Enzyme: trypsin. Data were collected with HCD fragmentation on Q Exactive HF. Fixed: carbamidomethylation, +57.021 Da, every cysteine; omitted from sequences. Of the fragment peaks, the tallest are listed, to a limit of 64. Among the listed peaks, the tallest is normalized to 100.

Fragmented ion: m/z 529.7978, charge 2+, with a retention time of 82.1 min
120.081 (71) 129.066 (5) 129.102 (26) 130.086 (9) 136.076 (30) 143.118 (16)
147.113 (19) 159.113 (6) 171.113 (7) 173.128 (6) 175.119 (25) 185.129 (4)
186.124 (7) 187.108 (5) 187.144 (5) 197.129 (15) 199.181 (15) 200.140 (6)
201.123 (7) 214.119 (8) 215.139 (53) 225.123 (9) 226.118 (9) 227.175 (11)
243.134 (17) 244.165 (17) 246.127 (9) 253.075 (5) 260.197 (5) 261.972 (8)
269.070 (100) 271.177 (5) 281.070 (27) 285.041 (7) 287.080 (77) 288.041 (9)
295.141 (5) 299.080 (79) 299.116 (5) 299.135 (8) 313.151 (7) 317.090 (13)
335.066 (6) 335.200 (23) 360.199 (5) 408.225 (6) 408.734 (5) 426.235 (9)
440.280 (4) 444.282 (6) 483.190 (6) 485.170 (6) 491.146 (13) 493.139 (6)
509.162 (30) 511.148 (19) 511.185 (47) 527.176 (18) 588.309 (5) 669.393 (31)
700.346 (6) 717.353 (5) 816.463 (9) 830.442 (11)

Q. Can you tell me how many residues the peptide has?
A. 9 amino acid residues.

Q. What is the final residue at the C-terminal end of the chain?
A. Lysine, i.e. K.

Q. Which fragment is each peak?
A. F immonium 120.081, y1-H2O 129.102, y1-NH3 130.086, y1 147.113, a2 215.139, b2-H2O 225.123, b2 243.134, y2 244.165, internal-PQS-H2O 295.141, internal-PQS 313.151, y6++ 335.200, y7++ 408.734, internal-PQSL 426.235, y4 444.282, y6 669.393, y7 816.463

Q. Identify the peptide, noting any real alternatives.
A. EIFPQSLPK
Probability: 0.99

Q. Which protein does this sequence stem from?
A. Phosphatidylinositol 4,5-bisphosphate 3-kinase catalytic subunit beta isoform (PIK3CB, P42338), residues 567 to 575.

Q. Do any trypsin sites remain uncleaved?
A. It has none.

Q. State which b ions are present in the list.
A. b2.